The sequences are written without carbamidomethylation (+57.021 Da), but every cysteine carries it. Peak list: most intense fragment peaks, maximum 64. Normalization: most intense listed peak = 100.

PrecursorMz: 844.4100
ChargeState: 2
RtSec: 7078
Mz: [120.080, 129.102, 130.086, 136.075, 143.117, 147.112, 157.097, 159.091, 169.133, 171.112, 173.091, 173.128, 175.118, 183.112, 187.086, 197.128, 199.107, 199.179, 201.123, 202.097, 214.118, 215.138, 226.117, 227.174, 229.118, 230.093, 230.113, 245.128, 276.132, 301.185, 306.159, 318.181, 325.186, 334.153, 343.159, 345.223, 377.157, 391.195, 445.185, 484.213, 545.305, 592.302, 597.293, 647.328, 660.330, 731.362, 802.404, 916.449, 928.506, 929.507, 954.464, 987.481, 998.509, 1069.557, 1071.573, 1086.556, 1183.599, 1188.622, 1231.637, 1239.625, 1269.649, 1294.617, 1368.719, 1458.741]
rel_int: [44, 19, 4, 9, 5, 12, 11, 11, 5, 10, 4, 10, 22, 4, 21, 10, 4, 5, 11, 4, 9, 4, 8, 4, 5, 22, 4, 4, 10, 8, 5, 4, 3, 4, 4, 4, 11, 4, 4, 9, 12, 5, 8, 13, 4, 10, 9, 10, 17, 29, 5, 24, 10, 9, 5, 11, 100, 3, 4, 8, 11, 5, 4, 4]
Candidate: (carb)-WFQPVANAADAEAVR (near certain)
Mods: carbamylation on the N-terminus; Mass error: -3.5 ppm; Protein's organism: Homo sapiens; Neutral mass: 1686.805 Da; Order taken from the database: A11-E12, A13-V14
Peaks accounted for: [(175.118, "y1"), (345.223, "y3"), (545.305, "y5"), (660.330, "y6"), (731.362, "y7"), (802.404, "y8"), (916.449, "y9"), (987.481, "y10"), (1086.556, "y11"), (1183.599, "y12"), (592.302, "y12^2"), (1458.741, "y14"), (230.093, "b1"), (377.157, "b2"), (1294.617, "y13-NH3"), (647.328, "y13-H2O^2"), (202.097, "a1"), (143.117, "internal-VA-CO"), (169.133, "internal-PV-CO"), (171.112, "internal-VA"), (197.128, "internal-PV"), (226.117, "internal-QP"), (276.132, "internal-FQ"), (325.186, "internal-QPV"), (120.080, "immonium F"), (159.091, "immonium W")]

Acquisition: Sample origin: Homo sapiens. Experimental condition: run type: fraction series; strain: HEK293; material: cells; dose: 1 mg peptide; fraction: 01. The peptides come from proteins digested with trypsin. Spectra were acquired by HCD fragmentation.